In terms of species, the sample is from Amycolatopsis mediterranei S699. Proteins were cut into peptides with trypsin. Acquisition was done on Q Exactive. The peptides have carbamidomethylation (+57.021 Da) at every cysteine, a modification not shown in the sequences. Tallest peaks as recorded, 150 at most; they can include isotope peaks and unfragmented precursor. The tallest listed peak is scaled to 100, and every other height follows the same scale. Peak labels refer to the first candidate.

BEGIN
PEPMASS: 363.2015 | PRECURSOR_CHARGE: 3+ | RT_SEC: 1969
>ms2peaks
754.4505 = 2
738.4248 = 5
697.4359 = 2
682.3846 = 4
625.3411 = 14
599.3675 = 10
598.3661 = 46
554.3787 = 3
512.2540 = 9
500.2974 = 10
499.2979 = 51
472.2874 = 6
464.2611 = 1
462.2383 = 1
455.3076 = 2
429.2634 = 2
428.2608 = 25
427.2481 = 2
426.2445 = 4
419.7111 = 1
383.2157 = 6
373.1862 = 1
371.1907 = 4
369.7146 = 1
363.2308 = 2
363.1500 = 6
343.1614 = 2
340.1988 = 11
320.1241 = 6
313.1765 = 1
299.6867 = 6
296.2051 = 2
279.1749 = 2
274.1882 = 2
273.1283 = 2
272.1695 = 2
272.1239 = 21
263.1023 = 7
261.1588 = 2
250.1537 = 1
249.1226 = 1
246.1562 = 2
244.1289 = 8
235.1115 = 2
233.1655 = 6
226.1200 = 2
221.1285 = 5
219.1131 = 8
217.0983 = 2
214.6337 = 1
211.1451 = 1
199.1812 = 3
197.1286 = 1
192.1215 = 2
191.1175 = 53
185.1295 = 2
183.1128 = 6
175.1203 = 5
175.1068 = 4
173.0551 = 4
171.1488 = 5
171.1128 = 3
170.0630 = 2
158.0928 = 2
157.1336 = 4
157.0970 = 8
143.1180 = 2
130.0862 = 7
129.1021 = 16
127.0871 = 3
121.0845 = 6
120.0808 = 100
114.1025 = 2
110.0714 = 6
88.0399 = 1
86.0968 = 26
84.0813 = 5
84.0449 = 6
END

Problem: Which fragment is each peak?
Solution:
mz,ion
175.1203,y1 +R
246.1562,y2 +A
383.2157,y3 +H
512.2540,y4 +E
625.3411,y5 +I
313.1765,y5++
738.4248,y6 +L
369.7146,y6++
158.0928,y1-NH3
175.1068,a2
84.0449,imm E-H2O
86.0968,imm L/I
110.0714,imm H
120.0808,imm F
121.0845,imm F isotope

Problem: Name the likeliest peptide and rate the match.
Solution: TTFLIEHAR
Certainty: 99%